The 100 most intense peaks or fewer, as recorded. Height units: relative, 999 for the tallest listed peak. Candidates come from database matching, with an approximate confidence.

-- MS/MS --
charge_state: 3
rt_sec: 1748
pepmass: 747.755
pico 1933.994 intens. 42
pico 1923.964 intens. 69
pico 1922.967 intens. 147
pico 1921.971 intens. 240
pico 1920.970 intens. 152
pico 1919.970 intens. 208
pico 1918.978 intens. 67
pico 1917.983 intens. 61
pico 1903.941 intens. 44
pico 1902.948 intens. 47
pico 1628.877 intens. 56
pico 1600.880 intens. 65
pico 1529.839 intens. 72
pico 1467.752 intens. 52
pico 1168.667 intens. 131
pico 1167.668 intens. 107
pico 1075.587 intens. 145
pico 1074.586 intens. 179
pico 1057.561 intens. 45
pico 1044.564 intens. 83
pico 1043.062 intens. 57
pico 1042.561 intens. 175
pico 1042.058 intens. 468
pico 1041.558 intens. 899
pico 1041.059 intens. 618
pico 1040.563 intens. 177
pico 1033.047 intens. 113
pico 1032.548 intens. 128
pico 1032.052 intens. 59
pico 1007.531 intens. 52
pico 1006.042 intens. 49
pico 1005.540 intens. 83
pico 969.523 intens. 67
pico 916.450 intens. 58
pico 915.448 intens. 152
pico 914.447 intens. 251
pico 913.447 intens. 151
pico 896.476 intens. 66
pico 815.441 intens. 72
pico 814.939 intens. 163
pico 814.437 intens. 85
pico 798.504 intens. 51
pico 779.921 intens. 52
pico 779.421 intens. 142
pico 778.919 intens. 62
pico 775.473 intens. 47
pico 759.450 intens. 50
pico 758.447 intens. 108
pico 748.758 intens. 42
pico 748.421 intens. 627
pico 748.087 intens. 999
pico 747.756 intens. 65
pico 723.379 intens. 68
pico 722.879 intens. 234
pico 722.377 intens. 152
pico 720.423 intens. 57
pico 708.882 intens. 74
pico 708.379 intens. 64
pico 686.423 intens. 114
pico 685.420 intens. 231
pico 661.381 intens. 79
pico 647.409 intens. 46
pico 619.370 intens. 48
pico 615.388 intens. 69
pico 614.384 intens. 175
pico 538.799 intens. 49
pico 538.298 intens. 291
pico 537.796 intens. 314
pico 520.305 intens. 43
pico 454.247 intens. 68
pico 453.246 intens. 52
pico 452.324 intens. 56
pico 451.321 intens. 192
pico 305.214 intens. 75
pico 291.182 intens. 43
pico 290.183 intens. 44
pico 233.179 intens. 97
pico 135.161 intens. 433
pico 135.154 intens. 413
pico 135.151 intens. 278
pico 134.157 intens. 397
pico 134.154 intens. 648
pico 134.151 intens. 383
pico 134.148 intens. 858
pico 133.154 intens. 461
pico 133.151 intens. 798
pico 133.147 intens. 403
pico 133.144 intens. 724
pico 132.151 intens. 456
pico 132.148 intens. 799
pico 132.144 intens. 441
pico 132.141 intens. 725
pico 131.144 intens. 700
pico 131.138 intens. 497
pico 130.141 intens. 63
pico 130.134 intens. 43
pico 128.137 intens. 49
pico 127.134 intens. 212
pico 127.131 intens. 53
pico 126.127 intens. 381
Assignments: y(1) +K(+304.21) at 451.321; y(2) +Y at 614.384; y(3) +A at 685.420; y(4) +I at 798.504; y(8) at 1167.668; b(2) +(+304.21)-SQ at 520.305; b(3) +V at 619.370; b(4) +R at 775.473; b(7) +PSD at 1074.586; b(7)^2 at 537.796; b(11)^2 at 722.377; b(12)^2 +I at 778.919; b(13)^2 +A at 814.437; b(4)-NH3 at 758.447; b(7)-NH3 at 1057.561; prec^3 at 747.756; tag ion at 305.214; reporter ion at 126.127; reporter ion at 127.131; reporter ion at 127.134; reporter ion at 128.137; reporter ion at 130.134; reporter ion at 130.141; reporter ion at 131.138; reporter ion at 131.144; reporter ion at 132.141; reporter ion at 132.144; reporter ion at 132.148; reporter ion at 132.151; reporter ion at 133.144; reporter ion at 133.147; reporter ion at 133.151; reporter ion at 133.154; reporter ion at 134.148; reporter ion at 134.151; reporter ion at 134.154; reporter ion at 134.157; reporter ion at 135.151; reporter ion at 135.154; reporter ion at 135.161; y(1) isotope at 452.324; b(7)^2 isotope at 538.298; b(7)^2 2nd isotope at 538.799; y(2) isotope at 615.388; y(3) isotope at 686.423; b(11)^2 isotope at 722.879; b(11)^2 2nd isotope at 723.379; b(4)-NH3 isotope at 759.450; b(13)^2 isotope at 814.939; b(13)^2 2nd isotope at 815.441; b(7) isotope at 1075.587; y(8) isotope at 1168.667
Proposed peptide: (+304.21)-SQVRPSDGPSQIAYK(+304.21) (prob. 99%)
Modified residues: a TMTpro tag on the N-terminus and a TMTpro tag on K15 | Elemental formula: C86[13C]14H163N23[15N]4O30 | Bond coverage: 8 of 14 | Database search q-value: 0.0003 | Protein: Envoplakin (EVPL, Q92817) | Taxon: Homo sapiens | Observed mass: 2240.243 Da

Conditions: Source organism: Homo sapiens. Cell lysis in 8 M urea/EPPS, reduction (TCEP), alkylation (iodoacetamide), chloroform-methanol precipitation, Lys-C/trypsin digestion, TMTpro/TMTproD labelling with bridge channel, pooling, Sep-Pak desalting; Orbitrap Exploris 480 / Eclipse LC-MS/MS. Sample details: material: cells. Digestion was done with trypsin. For these spectra the fragmentation method was HCD.